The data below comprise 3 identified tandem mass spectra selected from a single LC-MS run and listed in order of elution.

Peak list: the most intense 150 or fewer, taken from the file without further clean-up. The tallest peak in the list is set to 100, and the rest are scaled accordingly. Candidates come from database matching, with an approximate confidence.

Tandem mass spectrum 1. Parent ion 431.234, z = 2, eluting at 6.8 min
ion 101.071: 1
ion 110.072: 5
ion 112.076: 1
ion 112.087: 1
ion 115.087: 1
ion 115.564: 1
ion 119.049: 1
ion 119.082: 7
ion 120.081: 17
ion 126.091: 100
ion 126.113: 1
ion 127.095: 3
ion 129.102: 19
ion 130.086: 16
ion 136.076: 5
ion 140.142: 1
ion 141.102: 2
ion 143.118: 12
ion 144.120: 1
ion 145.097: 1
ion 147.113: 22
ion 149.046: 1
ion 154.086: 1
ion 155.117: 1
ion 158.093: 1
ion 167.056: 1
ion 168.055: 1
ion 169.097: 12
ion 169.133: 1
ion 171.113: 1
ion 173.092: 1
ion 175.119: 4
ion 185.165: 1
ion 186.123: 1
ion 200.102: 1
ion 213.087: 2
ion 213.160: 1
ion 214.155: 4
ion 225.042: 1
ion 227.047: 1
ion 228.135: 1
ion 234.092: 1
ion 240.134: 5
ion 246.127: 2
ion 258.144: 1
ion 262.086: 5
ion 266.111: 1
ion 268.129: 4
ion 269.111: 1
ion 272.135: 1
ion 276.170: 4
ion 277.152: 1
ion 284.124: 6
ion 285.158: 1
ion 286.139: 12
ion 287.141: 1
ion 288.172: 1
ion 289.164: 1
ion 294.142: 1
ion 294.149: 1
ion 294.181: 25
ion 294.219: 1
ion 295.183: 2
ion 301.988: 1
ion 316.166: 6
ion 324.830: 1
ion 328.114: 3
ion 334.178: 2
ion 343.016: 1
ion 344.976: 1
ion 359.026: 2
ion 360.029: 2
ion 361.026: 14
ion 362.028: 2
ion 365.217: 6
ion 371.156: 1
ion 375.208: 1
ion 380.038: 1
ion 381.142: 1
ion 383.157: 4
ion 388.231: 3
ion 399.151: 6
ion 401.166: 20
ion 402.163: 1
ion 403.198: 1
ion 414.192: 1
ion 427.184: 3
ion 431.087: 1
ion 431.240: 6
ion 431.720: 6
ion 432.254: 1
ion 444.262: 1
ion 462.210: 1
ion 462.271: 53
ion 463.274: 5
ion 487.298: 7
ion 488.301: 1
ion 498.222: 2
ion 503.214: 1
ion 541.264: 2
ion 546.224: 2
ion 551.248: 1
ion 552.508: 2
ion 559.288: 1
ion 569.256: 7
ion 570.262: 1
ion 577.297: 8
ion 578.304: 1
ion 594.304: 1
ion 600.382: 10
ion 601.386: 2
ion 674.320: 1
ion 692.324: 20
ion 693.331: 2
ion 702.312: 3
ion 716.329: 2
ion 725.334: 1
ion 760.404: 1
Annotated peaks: 112.087 immonium R-NH3; 158.093 y1-NH3; 175.119 y1; 234.092 a2; 262.086 b2; 272.135 y2-NH3; 289.164 y2; 388.231 y3; 487.298 y4; 488.301 y4 13C; 600.382 y5; 601.386 y5 13C
Peptide candidates:
1) TC[+57.0215]IVVNR, 90%
Molecular formula: C35H64N12O11S
Calculated monoisotopic mass: 860.4538 Da
Source protein: 3-hydroxybutyryl-coA dehydrogenase (SCO5385, Q9K4C6)

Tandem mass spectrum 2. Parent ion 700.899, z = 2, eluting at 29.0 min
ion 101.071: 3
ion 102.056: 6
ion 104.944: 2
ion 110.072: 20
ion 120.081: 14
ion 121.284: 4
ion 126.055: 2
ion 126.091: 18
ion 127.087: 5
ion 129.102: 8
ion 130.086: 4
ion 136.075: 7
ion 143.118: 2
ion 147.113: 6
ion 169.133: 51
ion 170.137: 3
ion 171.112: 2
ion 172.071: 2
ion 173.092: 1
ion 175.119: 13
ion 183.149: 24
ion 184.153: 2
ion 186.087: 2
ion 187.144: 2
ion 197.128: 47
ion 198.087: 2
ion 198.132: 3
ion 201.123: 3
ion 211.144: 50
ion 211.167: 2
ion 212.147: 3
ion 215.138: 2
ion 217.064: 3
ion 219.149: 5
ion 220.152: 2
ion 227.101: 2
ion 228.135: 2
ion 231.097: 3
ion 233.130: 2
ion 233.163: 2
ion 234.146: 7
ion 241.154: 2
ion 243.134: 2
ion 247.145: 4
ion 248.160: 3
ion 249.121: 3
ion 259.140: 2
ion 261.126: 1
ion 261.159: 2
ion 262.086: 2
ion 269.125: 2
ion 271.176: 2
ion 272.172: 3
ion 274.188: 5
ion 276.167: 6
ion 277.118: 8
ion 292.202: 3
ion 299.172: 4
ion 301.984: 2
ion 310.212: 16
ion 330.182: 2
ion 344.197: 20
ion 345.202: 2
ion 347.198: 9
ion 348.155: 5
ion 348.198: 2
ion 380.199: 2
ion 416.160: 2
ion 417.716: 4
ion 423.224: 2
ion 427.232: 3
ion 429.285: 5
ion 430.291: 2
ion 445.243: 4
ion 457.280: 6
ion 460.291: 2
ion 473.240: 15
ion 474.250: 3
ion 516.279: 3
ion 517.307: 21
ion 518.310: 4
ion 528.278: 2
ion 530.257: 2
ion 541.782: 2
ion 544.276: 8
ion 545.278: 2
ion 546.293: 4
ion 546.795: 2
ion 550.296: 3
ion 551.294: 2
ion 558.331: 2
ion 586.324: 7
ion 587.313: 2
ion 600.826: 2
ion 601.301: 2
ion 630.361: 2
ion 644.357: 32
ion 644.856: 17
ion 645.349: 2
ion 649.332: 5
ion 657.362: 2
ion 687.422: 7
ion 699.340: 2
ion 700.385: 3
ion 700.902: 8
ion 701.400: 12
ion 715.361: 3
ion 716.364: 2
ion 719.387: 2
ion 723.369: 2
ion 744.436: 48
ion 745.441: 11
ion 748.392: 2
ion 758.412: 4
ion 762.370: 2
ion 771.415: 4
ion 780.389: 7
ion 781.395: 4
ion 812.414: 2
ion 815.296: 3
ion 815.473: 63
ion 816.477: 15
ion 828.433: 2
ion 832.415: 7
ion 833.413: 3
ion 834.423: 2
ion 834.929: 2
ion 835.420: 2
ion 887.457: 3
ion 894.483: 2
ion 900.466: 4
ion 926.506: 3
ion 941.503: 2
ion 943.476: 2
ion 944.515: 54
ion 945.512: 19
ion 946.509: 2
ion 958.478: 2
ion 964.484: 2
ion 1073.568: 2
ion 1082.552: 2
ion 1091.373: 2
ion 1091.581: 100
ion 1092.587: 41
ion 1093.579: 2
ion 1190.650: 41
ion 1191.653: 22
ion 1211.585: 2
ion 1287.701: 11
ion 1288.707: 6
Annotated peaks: 102.056 immonium E; 120.081 immonium F; 126.091 immonium K(ac)-NH3; 143.118 immonium K(ac); 169.133 int(PV-CO); 170.137 int(PV-CO) 13C; 171.112 int(GL); 173.092 int(AT); 175.119 y1; 183.149 a2; 184.153 a2 13C; 197.128 int(PV); 198.132 int(PV) 13C; 211.144 b2; 212.147 b2 13C; 219.149 int(VF-CO); 220.152 int(VF-CO) 13C; 228.135 int(GK[+42.0106]); 247.145 int(VF); 249.121 int(FE-CO); 259.140 y2-NH3; 276.167 y2; 277.118 int(FE); 292.202 b3-H2O; 299.172 int(AGK[+42.0106]); 310.212 b3; 330.182 y3-NH3; 344.197 int(PVF); 345.202 int(PVF) 13C; 347.198 y3; 348.155 int(FEA); 348.198 y3 13C; 429.285 a4; 430.291 a4 13C; 457.280 b4; 460.291 y4; 473.240 int(PVFE); 517.307 y5; 518.310 y5 13C; 544.276 int(PVFEA); 545.278 int(PVFEA) 13C; 546.293 y10²⁺; 546.795 y10²⁺ 13C; 558.331 a5; 586.324 b5; 587.313 y11-NH3²⁺; 601.301 int(PVFEAG); 644.357 y12²⁺; 644.856 y12²⁺ 13C; 657.362 b6; 687.422 y6; 700.902 precursor²⁺; 701.400 precursor²⁺ 13C; 744.436 y7; 745.441 y7 13C; 815.473 y8; 816.477 y8 13C; 926.506 y9-H2O; 941.503 b9; 944.515 y9; 945.512 y9 13C; 946.509 y9 13C2; 1073.568 y10-H2O; 1091.581 y10; 1092.587 y10 13C; 1190.650 y11; 1191.653 y11 13C; 1287.701 y12; 1288.707 y12 13C
Peptide candidates:
1) IPVFEAGK[+42.0106]GLATR, 99%
Molecular formula: C64H105N17O18
Calculated monoisotopic mass: 1399.7823 Da
Source protein: Transketolase (tktA1, Q9XAC1)

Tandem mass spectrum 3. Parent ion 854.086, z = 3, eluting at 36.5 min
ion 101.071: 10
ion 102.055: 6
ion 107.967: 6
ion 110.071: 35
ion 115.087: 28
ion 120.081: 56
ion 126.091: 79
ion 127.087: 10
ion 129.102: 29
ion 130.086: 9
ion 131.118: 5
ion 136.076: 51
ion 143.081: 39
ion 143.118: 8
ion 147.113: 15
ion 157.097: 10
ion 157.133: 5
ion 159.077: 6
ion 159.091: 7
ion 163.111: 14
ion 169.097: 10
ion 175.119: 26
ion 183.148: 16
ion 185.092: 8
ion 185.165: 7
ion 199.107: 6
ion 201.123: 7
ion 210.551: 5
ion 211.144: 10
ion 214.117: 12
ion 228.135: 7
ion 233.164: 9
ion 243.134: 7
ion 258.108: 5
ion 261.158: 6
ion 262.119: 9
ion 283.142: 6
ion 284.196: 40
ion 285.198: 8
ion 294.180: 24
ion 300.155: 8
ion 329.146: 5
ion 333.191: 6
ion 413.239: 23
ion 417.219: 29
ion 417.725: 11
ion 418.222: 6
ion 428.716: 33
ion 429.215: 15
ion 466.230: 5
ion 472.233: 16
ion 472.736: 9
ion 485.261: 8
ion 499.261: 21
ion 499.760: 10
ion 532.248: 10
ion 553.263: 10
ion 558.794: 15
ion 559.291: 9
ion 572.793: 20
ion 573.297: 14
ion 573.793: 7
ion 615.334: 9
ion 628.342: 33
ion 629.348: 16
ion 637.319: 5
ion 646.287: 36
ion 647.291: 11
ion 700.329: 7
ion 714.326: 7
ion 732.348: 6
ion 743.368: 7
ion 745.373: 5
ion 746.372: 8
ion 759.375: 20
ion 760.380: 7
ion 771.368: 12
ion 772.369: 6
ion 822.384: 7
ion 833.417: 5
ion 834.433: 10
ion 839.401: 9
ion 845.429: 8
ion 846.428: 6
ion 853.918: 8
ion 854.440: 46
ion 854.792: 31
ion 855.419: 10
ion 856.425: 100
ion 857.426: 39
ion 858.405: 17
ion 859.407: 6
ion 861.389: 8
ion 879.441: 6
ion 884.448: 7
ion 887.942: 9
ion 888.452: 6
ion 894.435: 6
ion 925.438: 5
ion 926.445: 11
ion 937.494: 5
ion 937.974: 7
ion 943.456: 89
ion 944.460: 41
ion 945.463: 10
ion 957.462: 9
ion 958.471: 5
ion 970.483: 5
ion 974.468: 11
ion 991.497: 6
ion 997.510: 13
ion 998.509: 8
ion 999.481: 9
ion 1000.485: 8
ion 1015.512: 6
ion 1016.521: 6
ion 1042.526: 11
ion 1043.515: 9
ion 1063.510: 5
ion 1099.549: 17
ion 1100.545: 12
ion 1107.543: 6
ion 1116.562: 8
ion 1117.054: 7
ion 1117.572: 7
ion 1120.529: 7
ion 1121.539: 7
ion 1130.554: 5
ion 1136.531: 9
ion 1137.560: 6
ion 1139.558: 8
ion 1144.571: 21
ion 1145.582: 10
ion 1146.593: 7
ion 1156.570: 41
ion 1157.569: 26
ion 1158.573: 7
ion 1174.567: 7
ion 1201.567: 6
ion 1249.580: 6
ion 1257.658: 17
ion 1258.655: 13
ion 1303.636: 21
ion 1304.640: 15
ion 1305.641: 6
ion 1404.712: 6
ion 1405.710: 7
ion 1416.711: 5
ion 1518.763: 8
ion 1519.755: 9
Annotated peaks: 110.071 immonium H; 115.087 a2; 120.081 immonium F; 126.091 immonium K(ac)-NH3; 129.102 y1-H2O; 130.086 y1-NH3; 143.081 b2; 143.118 immonium K(ac); 147.113 y1; 214.117 b3; 294.180 y2; 329.146 b4; 466.230 y4; 553.263 y5; 700.329 y6; 771.368 y7; 772.369 y7 13C; 879.441 y15-NH3²⁺; 884.448 y8; 887.942 y15²⁺; 937.494 y16²⁺; 999.481 y9; 1000.485 y9 13C; 1015.512 y18²⁺; 1107.543 b12; 1116.562 y20²⁺; 1117.054 y20²⁺ 13C; 1136.531 y10
Peptide candidates:
1) AAADSDGVVHLAFK[+42.0106]HDIAFSGDFK, 99%
Molecular formula: C116H170N30O36
Calculated monoisotopic mass: 2559.2394 Da
Source protein: Oxidoreductase (SCO7588, Q9F387)

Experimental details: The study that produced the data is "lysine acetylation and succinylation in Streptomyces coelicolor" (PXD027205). Sample source (organism): Streptomyces coelicolor. The study maps lysine acetylation and succinylation in Streptomyces coelicolor and tests how deleting the sirtuin-type deacylases CobB1 and CobB2 changes them. Wild type was profiled for the acetylome, and wild type, ∆SccobB1 and ∆SccobB2 were quantified in three biological replicates after antibody enrichment of acetylated or succinylated peptides. Mycelium from TSB with 50 mM glucose was lysed in urea buffer with deacetylase inhibitors, TCA-precipitated and trypsin-digested. Acetyl- or succinyl-lysine peptides were enriched with antibody beads and run by nanoLC-MS/MS, data-dependent top 20, on a Q Exactive Orbitrap. Protease used: trypsin. Instrument used: Q Exactive HF-X. Fragmentation used: HCD.